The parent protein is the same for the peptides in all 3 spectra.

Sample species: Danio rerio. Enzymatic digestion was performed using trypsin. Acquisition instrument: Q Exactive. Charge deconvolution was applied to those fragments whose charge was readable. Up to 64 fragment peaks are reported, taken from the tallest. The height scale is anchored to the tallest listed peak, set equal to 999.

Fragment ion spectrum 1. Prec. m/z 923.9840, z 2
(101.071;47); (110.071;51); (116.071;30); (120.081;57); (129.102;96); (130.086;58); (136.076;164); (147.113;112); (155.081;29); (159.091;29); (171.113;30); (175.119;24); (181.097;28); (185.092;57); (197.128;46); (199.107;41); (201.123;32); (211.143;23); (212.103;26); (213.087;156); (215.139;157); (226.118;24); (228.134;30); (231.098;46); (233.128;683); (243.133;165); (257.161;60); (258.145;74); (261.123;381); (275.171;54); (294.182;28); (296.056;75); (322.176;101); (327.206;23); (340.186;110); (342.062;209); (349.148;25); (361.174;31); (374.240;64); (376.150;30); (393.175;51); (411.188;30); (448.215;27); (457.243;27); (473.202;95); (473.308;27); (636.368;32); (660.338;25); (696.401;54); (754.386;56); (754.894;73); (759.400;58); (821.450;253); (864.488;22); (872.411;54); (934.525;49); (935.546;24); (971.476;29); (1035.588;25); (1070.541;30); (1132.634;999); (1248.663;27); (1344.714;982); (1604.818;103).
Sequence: ELPYPDPTIGQYVVQK (99%)
Peak assignments: 147.11 [y1], 275.17 [y2], 374.24 [y3], 473.31 [y4], 636.37 [y5], 821.45 [y7], 934.53 [y8], 1035.59 [y9], 1132.63 [y10], 1344.71 [y12], 754.39 [y13 2+], 1604.82 [y14], 243.13 [b2], 340.19 [b3], 129.10 [y1-H2O], 130.09 [y1-NH3], 257.16 [y2-H2O], 258.15 [y2-NH3], 322.18 [b3-H2O], 215.14 [a2], 171.11 [int(IG)], 181.10 [int(PT-H2O)], 185.09 [int(PD-CO)], 199.11 [int(PT)], 211.14 [int(LP)], 213.09 [int(PD)], 228.13 [int(VQ)], 233.13 [int(PY-CO)], 261.12 [int(PY)], 349.15 [int(GQY)], 376.15 [int(YPD)], 411.19 [int(PDPT)], 448.22 [int(GQYV)], 473.20 [int(PYPD)], 660.34 [int(PTIGQY)], 101.07 [imm. Q], 136.08 [imm. Y], 754.89 [y13 2+ iso1]

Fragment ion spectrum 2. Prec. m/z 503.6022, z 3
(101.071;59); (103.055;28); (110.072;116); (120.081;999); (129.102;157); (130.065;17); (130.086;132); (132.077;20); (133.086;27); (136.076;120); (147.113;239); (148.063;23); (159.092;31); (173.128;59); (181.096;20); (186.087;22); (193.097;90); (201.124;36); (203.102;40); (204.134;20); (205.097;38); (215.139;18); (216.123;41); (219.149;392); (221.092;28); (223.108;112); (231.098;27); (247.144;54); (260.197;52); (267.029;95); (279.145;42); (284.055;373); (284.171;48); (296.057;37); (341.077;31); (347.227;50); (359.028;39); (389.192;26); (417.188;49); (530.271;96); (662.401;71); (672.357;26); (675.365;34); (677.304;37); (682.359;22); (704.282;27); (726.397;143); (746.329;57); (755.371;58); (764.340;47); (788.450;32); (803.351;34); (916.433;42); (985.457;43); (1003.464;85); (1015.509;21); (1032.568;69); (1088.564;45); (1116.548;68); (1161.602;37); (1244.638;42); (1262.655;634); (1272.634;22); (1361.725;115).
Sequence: FVTESDRDVLSLK (99%)
Peak assignments: 147.11 [y1], 260.20 [y2], 347.23 [y3], 1032.57 [y9], 1161.60 [y10], 1262.66 [y11], 1361.73 [y12], 247.14 [b2], 129.10 [y1-H2O], 130.09 [y1-NH3], 1244.64 [y11-H2O], 672.36 [y12-H2O 2+], 219.15 [a2], 173.13 [int(VT-CO)], 201.12 [int(VT)], 203.10 [int(TE-CO)], 231.10 [int(TE)], 120.08 [imm. F]

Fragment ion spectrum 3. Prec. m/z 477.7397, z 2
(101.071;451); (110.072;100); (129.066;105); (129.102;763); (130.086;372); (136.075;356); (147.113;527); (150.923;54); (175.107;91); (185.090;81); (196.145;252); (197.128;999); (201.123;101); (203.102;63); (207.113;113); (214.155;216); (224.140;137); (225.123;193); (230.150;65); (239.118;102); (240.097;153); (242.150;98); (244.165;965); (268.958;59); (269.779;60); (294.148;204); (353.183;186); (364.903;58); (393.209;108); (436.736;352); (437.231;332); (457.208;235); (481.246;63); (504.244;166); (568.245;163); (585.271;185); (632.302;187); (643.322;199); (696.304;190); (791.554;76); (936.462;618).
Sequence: QLQQYM[+15.9949]K (99%)
Peak assignments: 147.11 [y1], 294.15 [y2], 457.21 [y3], 585.27 [y4], 242.15 [b2], 129.10 [y1-H2O], 130.09 [y1-NH3], 230.15 [y2-CH4SO], 568.25 [y4-NH3], 696.30 [y5-NH3], 224.14 [b2-H2O], 225.12 [b2-NH3], 353.18 [b3-NH3], 481.25 [b4-NH3], 643.32 [b5-H2O], 101.07 [a1], 214.16 [a2], 136.08 [imm. Y]

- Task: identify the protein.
  Heat shock 70 kDa protein 4 (hspa4b, Q7ZUM5).

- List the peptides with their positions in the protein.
  ELPYPDPTIGQYVVQK (451-466), FVTESDRDVLSLK (641-653), QLQQYMK (707-713).

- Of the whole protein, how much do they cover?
  4% (36 of 840 residues).